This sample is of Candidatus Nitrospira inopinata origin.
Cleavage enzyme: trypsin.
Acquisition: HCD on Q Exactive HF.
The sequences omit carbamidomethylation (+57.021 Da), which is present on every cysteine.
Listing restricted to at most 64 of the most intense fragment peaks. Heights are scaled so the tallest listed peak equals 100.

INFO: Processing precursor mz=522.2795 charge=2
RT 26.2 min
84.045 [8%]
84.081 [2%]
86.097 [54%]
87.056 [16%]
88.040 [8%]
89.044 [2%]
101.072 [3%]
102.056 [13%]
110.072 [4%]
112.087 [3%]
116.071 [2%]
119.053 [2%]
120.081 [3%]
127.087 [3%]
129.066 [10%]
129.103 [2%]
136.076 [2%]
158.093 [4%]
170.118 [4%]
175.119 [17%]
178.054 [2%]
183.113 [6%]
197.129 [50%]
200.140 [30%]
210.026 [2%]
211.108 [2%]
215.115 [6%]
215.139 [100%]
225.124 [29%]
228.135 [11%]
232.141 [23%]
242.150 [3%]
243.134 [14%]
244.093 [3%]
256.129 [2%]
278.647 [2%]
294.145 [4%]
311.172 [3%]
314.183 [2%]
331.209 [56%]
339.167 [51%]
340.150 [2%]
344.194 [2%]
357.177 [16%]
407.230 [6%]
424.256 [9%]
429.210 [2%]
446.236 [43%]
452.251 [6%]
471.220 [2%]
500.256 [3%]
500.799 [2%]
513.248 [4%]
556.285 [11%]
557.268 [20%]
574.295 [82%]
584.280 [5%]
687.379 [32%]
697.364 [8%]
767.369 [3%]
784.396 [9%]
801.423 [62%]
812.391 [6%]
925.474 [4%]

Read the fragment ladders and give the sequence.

Precursor (2+) at m/z 522.2795: neutral mass 1042.544 Da.

y series read C-terminus first; origin at water plus a proton (19.018):
y1 175.119: +156.101 = R
y2 232.141: +57.022 = G
y3 331.209: +99.068 = V
y4 446.236: +115.027 = D
y5 574.295: +128.059 = Q
y6 687.379: +113.084 = L/I
y7 801.423: +114.044 = N
Remaining mass between the last y ion and MH+: 242.13 = a mass that would fit E + L/I, or K + N

b series (read from the N-terminus; start 1.007, a proton):
b2 243.134: +242.127 = a mass that would fit E + L/I, or K + N
b3 357.177: +114.043 = N

Putting the steps together: (242.127 Da)NLQDVGR. This is not a full sequence. L stands for leucine or isoleucine, which have the same mass.

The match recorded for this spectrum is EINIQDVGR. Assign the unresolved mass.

EI accounts for the 242.127 gap (calc. 242.127).
Its calculated mass is 1042.541 Da, and the precursor gives 1042.544.

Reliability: 0.99
Assignments:
immonium E-H2O	84.045
immonium L/I	86.097
immonium N	87.056
immonium D	88.040
immonium Q	101.072
a1	102.056
immonium R-NH3	112.087
y1-NH3	158.093
y1	175.119
int. IN-CO	200.140
y2-NH3	215.115
a2	215.139
b2-H2O	225.124
int. IN	228.135
y2	232.141
int. IQ	242.150
b2	243.134
int. QD	244.093
y5-H2O++	278.647
y3-NH3	314.183
y3	331.209
b3-H2O	339.167
b3-NH3	340.150
y6++	344.194
b3	357.177
y4-NH3	429.210
y4	446.236
b4-H2O	452.251
int. NIQD	471.220
y5-H2O	556.285
y5-NH3	557.268
y5	574.295
y6	687.379
y7-NH3	784.396
y7	801.423